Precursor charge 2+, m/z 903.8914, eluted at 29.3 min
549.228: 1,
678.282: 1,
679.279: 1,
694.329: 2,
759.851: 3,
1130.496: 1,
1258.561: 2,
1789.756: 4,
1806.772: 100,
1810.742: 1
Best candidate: SSDMKEGGSFSSGFGNGR 60%
Labelled peaks: 549.228 b5; 678.282 b6; 694.329 y7; 1258.561 y13; 1806.772 precursor

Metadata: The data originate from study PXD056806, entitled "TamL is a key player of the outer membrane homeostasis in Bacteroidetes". The sample was prepared from Flavobacterium johnsoniae. Sample conditions: medium: CYE medium. The proteins had been digested by trypsin. Mass spectrometer used: timsTOF Pro.